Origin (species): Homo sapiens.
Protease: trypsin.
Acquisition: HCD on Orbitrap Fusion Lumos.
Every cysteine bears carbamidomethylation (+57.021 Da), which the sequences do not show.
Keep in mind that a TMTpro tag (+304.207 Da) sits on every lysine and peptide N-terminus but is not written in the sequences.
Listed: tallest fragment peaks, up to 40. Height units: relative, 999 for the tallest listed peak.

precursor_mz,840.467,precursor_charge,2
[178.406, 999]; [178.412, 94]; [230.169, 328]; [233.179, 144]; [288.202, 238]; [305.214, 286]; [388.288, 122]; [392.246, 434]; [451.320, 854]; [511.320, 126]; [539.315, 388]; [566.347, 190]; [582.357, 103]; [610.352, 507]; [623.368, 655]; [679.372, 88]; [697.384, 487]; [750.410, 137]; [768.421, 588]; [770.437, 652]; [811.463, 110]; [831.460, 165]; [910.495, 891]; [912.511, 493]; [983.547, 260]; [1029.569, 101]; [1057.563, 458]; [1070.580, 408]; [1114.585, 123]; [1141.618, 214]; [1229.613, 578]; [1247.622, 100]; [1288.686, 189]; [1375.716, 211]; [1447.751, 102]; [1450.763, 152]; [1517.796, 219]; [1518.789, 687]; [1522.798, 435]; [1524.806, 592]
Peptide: SFASAAAFGDK
Match confidence: almost certain
PTMs: only the fixed ones
Molecular formula: C64[13C]14H120N14[15N]4O22
Calculated monoisotopic mass: 1678.9176 Da
Share of listed intensity explained: 67%
Cleavages seen: 9 of 10
From protein: Kelch repeat and BTB domain-containing protein 2 (KBTBD2, Q8IY47)
Residues the ladder does not order: none
Interpreted peaks: {"305.214": "cleaved tag", "392.246": "b1", "451.320": "y1", "511.320": "a2", "539.315": "b2", "566.347": "y2", "582.357": "a3", "610.352": "b3", "623.368": "y3", "679.372": "b4-18", "697.384": "b4", "750.410": "b5-18", "768.421": "b5", "770.437": "y4", "831.460": "precursor-18(2+)", "910.495": "b7", "912.511": "y6", "983.547": "y7", "1029.569": "a8", "1057.563": "b8", "1070.580": "y8", "1114.585": "b9", "1141.618": "y9", "1229.613": "b10", "1288.686": "y10"}